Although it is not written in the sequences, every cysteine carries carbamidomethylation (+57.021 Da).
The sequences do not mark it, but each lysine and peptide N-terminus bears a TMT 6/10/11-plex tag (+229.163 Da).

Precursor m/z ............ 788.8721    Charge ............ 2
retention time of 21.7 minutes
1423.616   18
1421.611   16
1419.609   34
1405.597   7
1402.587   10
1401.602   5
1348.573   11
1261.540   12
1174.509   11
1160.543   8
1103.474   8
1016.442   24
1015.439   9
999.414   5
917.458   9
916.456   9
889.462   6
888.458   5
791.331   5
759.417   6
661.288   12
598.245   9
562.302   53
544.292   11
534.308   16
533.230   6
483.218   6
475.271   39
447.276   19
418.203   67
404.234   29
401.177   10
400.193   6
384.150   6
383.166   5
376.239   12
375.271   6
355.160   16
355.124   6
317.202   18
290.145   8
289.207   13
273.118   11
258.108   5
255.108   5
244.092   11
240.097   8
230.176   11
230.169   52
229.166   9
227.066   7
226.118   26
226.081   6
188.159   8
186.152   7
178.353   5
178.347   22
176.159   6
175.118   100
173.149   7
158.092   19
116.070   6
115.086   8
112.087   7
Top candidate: SSASPQEQDQDR
How sure: 0.99
Also possible: -
Modified residues: only the fixed ones
Calculated mass: 1575.7328 Da
Mass error: -2.0 ppm
Share of listed intensity explained: 66%
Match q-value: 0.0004
Source protein: DNA-directed RNA polymerase, mitochondrial (POLRMT, O00411)
Residues: 42-53
Protein's organism: Homo sapiens
Neutral mass: 1575.730 Da
Termini: one end was not made by the enzyme
Stretches of unproven order: P5-E7
Identified fragments:
mz,ion
175.118,y1
290.145,y2
418.203,y3
533.230,y4
661.288,y5
1015.439,y8
317.202,b1
404.234,b2
475.271,b3
562.302,b4
916.456,b7
158.092,y1-17
273.118,y2-17
400.193,y3-18
401.177,y3-17
544.292,b4-18
289.207,a1
376.239,a2
447.276,a3
534.308,a4
888.458,a7
226.118,int. PQ
240.097,int. QE-18
244.092,int. QD
258.108,int. QE
355.160,int. PQE
483.218,int. PQEQ
598.245,int. PQEQD
112.087,imm R-17
230.169,cleaved tag
917.458,b7 13C

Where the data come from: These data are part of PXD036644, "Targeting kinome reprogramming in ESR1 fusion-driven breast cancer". The study covers Homo sapiens and Mus musculus. Sample conditions: material: patient-derived xenograft tumor; clinical group: ER-positive breast cancer; fraction: 04. Proteolysis: trypsin. Peptides were fragmented with HCD and the spectra were recorded on LTQ Orbitrap.